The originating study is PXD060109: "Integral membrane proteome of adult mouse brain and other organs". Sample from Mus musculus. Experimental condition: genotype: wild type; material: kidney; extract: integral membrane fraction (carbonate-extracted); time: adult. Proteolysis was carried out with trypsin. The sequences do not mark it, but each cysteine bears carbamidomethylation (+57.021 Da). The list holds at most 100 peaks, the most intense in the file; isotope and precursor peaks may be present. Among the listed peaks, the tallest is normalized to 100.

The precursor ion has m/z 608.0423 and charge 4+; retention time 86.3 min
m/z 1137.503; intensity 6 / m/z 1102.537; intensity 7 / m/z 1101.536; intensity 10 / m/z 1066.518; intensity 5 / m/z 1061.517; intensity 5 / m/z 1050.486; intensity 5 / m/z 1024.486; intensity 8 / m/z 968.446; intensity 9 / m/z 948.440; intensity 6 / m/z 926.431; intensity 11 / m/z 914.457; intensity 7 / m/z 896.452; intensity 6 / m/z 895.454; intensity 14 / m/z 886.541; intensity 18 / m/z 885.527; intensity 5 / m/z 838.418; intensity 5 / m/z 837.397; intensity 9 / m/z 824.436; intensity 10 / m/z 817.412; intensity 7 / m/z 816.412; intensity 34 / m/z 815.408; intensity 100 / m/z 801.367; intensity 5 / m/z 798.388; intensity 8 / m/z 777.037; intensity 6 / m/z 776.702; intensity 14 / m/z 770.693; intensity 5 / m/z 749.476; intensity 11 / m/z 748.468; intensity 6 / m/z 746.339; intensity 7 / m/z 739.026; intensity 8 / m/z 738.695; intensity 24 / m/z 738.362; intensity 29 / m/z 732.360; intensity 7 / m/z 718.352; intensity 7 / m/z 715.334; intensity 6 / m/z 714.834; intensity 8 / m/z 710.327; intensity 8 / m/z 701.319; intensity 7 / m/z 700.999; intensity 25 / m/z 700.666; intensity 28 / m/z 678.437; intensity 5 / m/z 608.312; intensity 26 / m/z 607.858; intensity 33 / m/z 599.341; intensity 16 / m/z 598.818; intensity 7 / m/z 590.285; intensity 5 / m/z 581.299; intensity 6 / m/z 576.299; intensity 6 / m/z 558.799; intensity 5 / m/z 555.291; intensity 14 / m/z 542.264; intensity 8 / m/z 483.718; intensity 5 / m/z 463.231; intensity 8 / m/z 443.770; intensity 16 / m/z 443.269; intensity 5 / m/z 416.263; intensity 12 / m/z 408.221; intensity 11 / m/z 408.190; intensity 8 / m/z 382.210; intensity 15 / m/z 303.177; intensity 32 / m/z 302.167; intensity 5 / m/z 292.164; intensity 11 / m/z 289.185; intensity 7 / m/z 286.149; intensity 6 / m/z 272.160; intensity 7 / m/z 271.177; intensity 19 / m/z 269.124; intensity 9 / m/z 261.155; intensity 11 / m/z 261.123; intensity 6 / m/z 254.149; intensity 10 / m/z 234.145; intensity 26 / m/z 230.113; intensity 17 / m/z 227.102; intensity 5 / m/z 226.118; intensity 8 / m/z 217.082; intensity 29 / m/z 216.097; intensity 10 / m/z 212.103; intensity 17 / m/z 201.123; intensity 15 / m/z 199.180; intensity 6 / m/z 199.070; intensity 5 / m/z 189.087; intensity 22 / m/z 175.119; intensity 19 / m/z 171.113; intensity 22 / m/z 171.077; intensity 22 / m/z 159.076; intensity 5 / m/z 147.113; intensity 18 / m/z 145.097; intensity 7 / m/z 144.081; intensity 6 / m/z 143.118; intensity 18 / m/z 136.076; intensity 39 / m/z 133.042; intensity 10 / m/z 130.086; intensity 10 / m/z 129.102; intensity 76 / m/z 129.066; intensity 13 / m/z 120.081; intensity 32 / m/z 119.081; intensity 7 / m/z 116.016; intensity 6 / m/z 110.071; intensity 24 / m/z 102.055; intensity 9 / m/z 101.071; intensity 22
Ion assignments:
147.113  y1
234.145  y2
581.299  y5
710.327  y6
838.418  y7
895.454  y8
1024.486  y9
1050.486  y18^2
700.666  y18^3
738.362  y19^3
776.702  y20^3
217.082  b2
801.367  b7
129.102  y1-H2O
130.086  y1-NH3
948.440  y16-H2O^2
199.070  b2-H2O
189.087  a2
302.167  a3
101.071  Q immonium
102.055  E immonium
120.081  F immonium
700.999  y18^3+i
738.695  y19^3+i
739.026  y19^3+2i
777.037  y20^3+i
896.452  y8+i
Suggested sequence: TDLGEEREVTFQEGKEFAESK
Estimated probability: 99%
Close rivals: none
Calculated monoisotopic mass: 2428.1394 Da | Share of listed intensity explained: 33% | Backbone bonds with an ion: 11 of 20 | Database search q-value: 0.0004 | Source protein: Ras-related protein Rab-17 (Rab17, P35292) | Protein positions: 134-154 | Species: Mus musculus | Neutral mass: 2428.140 Da | Order taken from the database: G4-R7, E8-Q12, F17-E19
Further peaks fit a co-eluting peptide: LGTQPYFFNK (2+, m/z 607.81): b2 171.113, y2 261.155, b3 272.160, y3 408.221, y4 555.291, y5 718.352, y6 815.408, y9 1101.536